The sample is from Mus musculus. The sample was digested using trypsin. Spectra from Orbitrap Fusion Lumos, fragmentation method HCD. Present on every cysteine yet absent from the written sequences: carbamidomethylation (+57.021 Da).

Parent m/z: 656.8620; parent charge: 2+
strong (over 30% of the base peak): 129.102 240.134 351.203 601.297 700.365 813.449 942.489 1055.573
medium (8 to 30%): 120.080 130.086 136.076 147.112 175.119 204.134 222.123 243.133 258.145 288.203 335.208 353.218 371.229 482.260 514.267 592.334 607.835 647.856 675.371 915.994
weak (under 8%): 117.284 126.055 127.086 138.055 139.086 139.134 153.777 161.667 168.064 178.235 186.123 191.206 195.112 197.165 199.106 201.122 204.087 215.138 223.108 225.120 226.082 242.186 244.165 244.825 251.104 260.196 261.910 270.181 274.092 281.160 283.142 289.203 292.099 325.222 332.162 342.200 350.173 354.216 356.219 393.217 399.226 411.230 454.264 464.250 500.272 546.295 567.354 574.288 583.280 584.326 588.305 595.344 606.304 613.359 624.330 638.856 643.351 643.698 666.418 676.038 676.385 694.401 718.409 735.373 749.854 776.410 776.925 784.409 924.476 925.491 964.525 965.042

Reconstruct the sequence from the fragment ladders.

A neutral mass of 1311.709 Da follows from the precursor at m/z 656.8620 with charge 2+.

From a start of water plus a proton (19.018), the y ions read from the C-terminal end:
y1 147.112: +128.094 = K
y2 204.134: +57.022 = G
y3 351.203: +147.069 = F
y4 514.267: +163.064 = Y
y5 601.297: +87.030 = S
y6 700.365: +99.068 = V
y7 813.449: +113.084 = L/I
y8 942.489: +129.040 = E
y9 1055.573: +113.084 = L/I
Beyond the last y ion, up to the whole peptide (MH+): 257.14 = perhaps E + K, or R + T (order unknown)

b series read N-terminus first; origin at a proton (1.007):
b2 258.145: +257.138 = perhaps E + K, or R + T (order unknown)
b3 371.229: +113.084 = L/I
b4 500.272: +129.043 = E
b5 613.359: +113.087 = L/I

Combined: [gap 257.138]LELVSYFGK. These steps give only the mass of each gap. Each L may be isoleucine.

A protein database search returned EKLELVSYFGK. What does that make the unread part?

EK accounts for the 257.138 gap (calc. 257.138).
The whole peptide comes to 1311.707 Da, against 1311.709 measured.

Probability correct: 0.99
Marked peaks: 129.102 [y1-H2O]; 240.134 [b2-H2O]; 1055.573 [y9]; 601.297 [y5]; 942.489 [y8]; 351.203 [y3]; 700.365 [y6]; 813.449 [y7]; 371.229 [b3]; 204.134 [y2]; 353.218 [b3-H2O]; 514.267 [y4]; 147.112 [y1]; 120.080 [imm. F]; 647.856 [precursor-H2O++]; 592.334 [y10++]; 258.145 [b2]; 243.133 [internal LE]; 136.076 [imm. Y]; 130.086 [y1-NH3]; 482.260 [b4-H2O]; 186.123 [y2-H2O]; 356.219 [internal LEL]; 500.272 [b4]; 215.138 [internal LE-CO]; 924.476 [y8-H2O]; 595.344 [b5-H2O]; 251.104 [internal SY]; 223.108 [internal SY-CO]; 342.200 [internal ELV]; 350.173 [internal VSY]; 242.186 [internal KL]; 613.359 [b5]; 332.162 [internal VSY-H2O]; 583.280 [y5-H2O]; 546.295 [b9-H2O++]